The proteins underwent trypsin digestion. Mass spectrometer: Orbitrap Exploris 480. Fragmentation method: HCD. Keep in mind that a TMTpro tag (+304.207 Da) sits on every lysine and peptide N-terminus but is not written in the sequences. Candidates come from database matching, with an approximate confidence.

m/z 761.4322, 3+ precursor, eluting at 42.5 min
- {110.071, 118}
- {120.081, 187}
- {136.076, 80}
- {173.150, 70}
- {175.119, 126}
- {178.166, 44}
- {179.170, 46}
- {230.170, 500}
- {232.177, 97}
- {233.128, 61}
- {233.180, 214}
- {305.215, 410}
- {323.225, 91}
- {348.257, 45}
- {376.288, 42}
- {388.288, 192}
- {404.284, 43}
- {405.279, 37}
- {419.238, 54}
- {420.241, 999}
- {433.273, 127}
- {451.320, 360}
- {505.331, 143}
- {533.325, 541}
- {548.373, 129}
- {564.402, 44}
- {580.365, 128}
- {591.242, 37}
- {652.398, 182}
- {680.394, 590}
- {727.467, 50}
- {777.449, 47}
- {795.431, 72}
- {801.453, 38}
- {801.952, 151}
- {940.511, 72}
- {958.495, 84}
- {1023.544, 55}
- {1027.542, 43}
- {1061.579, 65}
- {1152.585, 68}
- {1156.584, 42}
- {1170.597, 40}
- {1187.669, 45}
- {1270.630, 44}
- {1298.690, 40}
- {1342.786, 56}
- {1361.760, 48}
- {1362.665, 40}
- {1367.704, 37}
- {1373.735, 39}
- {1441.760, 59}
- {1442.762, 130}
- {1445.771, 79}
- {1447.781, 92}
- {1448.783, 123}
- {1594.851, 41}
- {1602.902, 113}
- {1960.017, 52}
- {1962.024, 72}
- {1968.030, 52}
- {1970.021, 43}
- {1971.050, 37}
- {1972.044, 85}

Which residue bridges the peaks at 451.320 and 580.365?
Gap 129.045: glutamate (E), residue mass 129.043.

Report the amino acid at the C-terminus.
Lysine (K).

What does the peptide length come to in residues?
11 residues.

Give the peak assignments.
120.081 [Imm-F], 136.076 [Imm-Y], 305.215 [whole tag], 420.241 [b_1], 451.320 [y_1], 505.331 [a_2], 533.325 [b_2], 580.365 [y_2], 591.242 [internal-PYSEN], 652.398 [a_3], 680.394 [b_3], 777.449 [b_4], 801.952 [y_8++], 940.511 [b_5], 1023.544 [internal-PYSENK], 1027.542 [b_6], 1156.584 [b_7], 1270.630 [b_8], 1342.786 [y_6], 1602.902 [y_8]

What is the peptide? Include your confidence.
* DIFPYSENKEK - 99%

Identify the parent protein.
PC4 and SFRS1-interacting protein (PSIP1, O75475), residues 57 to 67.